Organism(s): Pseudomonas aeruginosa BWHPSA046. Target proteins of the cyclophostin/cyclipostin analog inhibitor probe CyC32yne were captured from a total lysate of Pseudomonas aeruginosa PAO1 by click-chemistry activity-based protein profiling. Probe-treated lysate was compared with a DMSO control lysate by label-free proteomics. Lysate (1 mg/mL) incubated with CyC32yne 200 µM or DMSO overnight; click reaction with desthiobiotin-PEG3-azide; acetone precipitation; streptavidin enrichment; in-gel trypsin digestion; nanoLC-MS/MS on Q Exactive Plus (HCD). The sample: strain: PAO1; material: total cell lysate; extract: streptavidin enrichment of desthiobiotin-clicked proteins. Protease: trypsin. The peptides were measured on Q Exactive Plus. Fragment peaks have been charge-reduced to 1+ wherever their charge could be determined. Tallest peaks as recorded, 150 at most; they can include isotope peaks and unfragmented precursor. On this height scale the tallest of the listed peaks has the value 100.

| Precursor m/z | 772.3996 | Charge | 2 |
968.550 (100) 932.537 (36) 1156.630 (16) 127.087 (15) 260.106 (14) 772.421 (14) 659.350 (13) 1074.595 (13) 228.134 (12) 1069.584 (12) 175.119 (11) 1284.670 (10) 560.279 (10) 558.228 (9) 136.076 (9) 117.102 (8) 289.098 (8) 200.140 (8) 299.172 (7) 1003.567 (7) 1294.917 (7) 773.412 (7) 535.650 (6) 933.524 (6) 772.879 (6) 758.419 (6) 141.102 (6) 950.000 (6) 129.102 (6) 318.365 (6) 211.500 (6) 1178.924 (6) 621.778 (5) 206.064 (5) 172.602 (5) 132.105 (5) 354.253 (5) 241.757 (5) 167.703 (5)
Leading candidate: VC(cam)QSTPLVQLQDR (99%)
Mods: carbamidomethylation on C2; Mass error: +1.4 ppm; Backbone bonds with an ion: 7 of 12; Order not shown by the fragments: V1-C2, P6-L7, Q9-D12
Interpreted peaks:
m/z 175.119: y_1+
m/z 200.140: internal VQ-CO
m/z 228.134: internal VQ
m/z 260.106: b_2+
m/z 289.098: internal C(cam)Q
m/z 558.228: b_5-H2O+
m/z 659.350: y_5+
m/z 758.419: y_6+
m/z 968.550: y_8+
m/z 1069.584: y_9+
m/z 1156.630: y_10+
m/z 1284.670: y_11+